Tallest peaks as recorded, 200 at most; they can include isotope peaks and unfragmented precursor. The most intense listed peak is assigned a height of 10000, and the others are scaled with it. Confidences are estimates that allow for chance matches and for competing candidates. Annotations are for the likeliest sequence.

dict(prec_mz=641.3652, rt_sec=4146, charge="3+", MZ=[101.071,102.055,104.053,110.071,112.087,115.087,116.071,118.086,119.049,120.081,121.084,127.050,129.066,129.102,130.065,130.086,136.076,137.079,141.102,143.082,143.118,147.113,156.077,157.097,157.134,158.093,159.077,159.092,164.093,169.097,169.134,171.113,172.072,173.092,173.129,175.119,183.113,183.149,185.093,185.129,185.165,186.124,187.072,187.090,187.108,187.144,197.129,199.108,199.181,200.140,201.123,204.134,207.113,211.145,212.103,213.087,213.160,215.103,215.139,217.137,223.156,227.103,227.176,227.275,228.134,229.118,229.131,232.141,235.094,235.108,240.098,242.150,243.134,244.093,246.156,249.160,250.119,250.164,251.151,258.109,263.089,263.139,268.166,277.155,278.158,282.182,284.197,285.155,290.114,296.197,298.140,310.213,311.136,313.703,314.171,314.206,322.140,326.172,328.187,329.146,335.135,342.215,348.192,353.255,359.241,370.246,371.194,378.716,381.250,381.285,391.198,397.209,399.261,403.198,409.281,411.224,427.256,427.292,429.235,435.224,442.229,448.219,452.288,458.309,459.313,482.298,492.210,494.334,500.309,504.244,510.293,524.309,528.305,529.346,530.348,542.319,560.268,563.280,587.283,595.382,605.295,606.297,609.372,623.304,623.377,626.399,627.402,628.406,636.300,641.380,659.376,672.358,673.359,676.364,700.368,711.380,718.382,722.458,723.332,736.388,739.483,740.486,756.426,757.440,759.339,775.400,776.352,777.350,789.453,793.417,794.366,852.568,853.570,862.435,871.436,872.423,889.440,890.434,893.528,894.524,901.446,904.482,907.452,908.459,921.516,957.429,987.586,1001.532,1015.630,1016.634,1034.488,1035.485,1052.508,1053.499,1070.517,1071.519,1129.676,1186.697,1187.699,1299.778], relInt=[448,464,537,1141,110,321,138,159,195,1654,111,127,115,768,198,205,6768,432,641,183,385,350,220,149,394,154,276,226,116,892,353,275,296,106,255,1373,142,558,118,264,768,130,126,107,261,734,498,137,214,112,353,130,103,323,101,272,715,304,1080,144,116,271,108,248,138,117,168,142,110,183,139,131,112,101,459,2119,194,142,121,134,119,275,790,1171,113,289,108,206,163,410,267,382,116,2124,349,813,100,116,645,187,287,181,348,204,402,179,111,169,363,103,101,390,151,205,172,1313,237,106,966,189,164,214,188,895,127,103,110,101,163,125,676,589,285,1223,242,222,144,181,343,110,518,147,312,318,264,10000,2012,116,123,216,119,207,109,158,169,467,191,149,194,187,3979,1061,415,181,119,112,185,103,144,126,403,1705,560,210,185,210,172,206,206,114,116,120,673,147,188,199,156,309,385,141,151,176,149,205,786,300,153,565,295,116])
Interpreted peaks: 112.087: immonium R-NH3; 136.076: immonium Y; 137.079: immonium Y iso1; 141.102: PA-CO internal; 143.118: IG-CO internal; 157.134: IA-CO internal; 158.093: y1-NH3; 159.077: AS internal; 169.097: PA internal; 171.113: IG internal; 172.072: GN internal; 175.119: y1; 183.149: LP-CO internal; 185.129: IA internal; 185.165: VI-CO internal; 187.144: TI-CO internal; 197.129: TI-H2O internal; 199.181: IL-CO internal; 207.113: YA-CO internal; 211.145: LP internal; 213.160: VI internal; 215.139: TI internal; 227.176: IL internal; 229.131: y2-NH3; 235.108: YA internal; 246.156: y2; 249.160: a2; 250.164: a2 iso1; 268.166: PAV internal; 277.155: b2; 278.158: b2 iso1; 282.182: LPA internal; 284.197: AVI internal; 285.155: IGN internal; 313.703: y6++; 314.206: y6++ iso1; 322.140: YAS internal; 335.135: GNY internal; 342.215: y3-NH3; 348.192: b3; 359.241: y3; 370.246: y7++; 381.250: LPAV internal; 391.198: NYI internal; 435.224: b4; 448.219: IGNY internal; 452.288: PAVIA internal; 458.309: y4; 459.313: y4 iso1; 504.244: b5-H2O; 529.346: y5; 530.348: y5 iso1; 605.295: b6-H2O; 606.297: b6-H2O iso1; 609.372: y6-NH3; 623.304: b6; 626.399: y6; 627.402: y6 iso1; 628.406: y6 iso2; 718.382: b7-H2O; 722.458: y7-NH3; 736.388: b7; 739.483: y7; 740.486: y7 iso1; 775.400: b8-H2O; 793.417: b8; 852.568: y8; 853.570: y8 iso1; 889.440: b9-H2O; 890.434: b9-NH3; 907.452: b9; 908.459: b9 iso1; 1015.630: y9; 1016.634: y9 iso1; 1052.508: b10-H2O; 1053.499: b10-NH3; 1070.517: b10; 1071.519: b10 iso1; 1129.676: y10; 1186.697: y11; 1187.699: y11 iso1; 1299.778: y12
Proposed peptide: IYASSTIGNYILPAVIAR (firm)
Formula: C89H144N22O25 | Monoisotopic mass: 1921.0673 Da | Precursor error: +3.4 ppm | Backbone bonds with an ion: 15 of 17 | Order not fixed by the main ion series: I1-Y2, S5-T6

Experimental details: Enzyme used for proteolysis: trypsin. The fragments were produced by HCD.